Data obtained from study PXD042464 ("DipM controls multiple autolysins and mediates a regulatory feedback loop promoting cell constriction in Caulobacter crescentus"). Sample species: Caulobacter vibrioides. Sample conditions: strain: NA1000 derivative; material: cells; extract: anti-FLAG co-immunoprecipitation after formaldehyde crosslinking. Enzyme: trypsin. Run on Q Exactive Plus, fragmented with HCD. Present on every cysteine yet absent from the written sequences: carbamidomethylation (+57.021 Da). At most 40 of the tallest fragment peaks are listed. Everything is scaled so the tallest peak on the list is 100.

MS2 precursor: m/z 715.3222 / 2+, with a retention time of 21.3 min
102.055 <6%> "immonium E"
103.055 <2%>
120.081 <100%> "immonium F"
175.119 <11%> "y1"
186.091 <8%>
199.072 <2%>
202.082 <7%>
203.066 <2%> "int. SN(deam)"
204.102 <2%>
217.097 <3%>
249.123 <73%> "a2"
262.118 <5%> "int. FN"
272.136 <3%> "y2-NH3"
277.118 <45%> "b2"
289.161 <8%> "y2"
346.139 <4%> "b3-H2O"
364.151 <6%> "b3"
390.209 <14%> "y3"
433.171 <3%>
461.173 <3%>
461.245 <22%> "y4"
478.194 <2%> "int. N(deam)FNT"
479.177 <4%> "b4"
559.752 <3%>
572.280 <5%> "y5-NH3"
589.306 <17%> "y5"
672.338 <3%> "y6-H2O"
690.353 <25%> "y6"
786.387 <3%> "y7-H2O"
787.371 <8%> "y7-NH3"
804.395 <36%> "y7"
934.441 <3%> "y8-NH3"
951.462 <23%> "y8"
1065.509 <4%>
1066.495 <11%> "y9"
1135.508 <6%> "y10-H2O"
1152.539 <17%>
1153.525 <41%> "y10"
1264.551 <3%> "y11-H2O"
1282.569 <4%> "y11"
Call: FESN(deam)FNTQATNR (99%)
Modifications: deamidation on N4 | Chemical formula: C60H88N18O23 | Theoretical neutral mass: 1428.6270 Da | Precursor error: +2.0 ppm | Cleavages seen: 11 of 11 | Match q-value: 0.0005 | From protein: Lysozyme C (LYZ, P00698) | Position in protein: 52-63 | Species: Gallus gallus | Residues whose order the peaks leave open: none